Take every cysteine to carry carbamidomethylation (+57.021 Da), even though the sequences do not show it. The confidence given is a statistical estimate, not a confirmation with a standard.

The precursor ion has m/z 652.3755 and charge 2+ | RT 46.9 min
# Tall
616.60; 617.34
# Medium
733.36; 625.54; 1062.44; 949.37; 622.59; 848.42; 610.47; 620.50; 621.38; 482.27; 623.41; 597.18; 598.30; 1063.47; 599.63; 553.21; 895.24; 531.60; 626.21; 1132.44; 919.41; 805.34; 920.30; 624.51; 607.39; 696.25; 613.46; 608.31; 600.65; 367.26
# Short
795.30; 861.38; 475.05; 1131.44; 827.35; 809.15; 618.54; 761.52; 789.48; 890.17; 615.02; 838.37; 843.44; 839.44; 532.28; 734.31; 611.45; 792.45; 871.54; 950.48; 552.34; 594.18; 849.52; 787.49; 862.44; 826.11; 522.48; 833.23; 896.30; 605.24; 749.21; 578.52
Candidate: QIITDK(+8)DDLVK(+8) - 99%
Chemical formula: C44[13C]12H98N10[15N]4O20 | Error: -0.1 ppm | Matched intensity: 28% | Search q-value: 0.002 | Source protein: Vacuolar protein sorting-associated protein 37A (VPS37A, Q8NEZ2) | Protein positions: 264-274 | Taxon: Homo sapiens | Measured neutral mass: 1302.736 Da
Fragment ions: 367.26 -> y3; 482.27 -> y4; 553.21 -> b5-H2O; 597.18 -> y5; 733.36 -> y6; 734.31 -> y6 13C; 805.34 -> b7-NH3; 848.42 -> y7; 849.52 -> y7 13C; 919.41 -> b8-H2O; 949.37 -> y8; 950.48 -> y8 13C; 1062.44 -> y9; 1063.47 -> y9 13C; 1131.44 -> b10-H2O; 1132.44 -> b10-NH3

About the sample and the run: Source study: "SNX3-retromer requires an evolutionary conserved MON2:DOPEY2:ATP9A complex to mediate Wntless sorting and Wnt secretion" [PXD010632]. The specimen is from Homo sapiens. Recorded for this sample: strain: RPE-1; material: cell lysate; extract: GFP nanotrap immunoprecipitation; silac channels: GFP (light), GFP-SNX3 (medium), GFP-SNX12 (heavy). Digestion of the proteins employed trypsin. Spectra were acquired by CID fragmentation; the instrument was LTQ Orbitrap Velos. Expect fragment mass errors of up to 0.5 m/z.